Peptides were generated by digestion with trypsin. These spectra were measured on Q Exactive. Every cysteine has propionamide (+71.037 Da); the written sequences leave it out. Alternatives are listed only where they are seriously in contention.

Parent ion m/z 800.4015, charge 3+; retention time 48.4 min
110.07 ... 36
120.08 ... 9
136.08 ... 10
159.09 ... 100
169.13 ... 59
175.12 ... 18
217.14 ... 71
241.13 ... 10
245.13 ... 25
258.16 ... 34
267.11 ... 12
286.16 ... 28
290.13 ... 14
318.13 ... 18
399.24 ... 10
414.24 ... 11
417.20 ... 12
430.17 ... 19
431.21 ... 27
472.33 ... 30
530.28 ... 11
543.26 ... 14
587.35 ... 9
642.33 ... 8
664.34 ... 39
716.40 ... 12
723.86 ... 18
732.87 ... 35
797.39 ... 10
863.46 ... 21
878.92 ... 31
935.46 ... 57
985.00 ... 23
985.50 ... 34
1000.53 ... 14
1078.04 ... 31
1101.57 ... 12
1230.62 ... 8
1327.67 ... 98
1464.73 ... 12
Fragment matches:
m/z 110.07: immonium H
m/z 120.08: immonium F
m/z 136.08: immonium Y
m/z 159.09: immonium W
m/z 175.12: y(1)
m/z 217.14: a(2)
m/z 245.13: b(2)
m/z 258.16: internal WV-CO
m/z 267.11: internal EH
m/z 286.16: internal WV
m/z 290.13: internal MW-CO
m/z 318.13: internal MW
m/z 399.24: internal WVL
m/z 417.20: internal MWV
m/z 430.17: internal YEH
m/z 431.21: b(3)
m/z 472.33: y(4)
m/z 530.28: b(4)
m/z 543.26: internal LYEH
m/z 587.35: y(5)
m/z 664.34: y(11)++
m/z 716.40: y(6)
m/z 723.86: y(12)-H2O++
m/z 732.87: y(12)++
m/z 797.39: y(13)++
m/z 863.46: y(7)
m/z 878.92: y(14)++
m/z 935.46: b(7)
m/z 985.00: y(16)++
m/z 985.50: y(16)++ isotope
m/z 1000.53: y(8)
m/z 1078.04: y(17)++
m/z 1101.57: y(9)
m/z 1230.62: y(10)
m/z 1327.67: y(11)
m/z 1464.73: y(12)
Proposed peptide: IMWVLYEHPETHFEDLALR [confident, 99%]
Modifications: none
Molecular formula: C112H163N27O30S
Calculated mass: 2398.1780 Da
Error: +2.0 ppm
Measured neutral mass: 2398.183 Da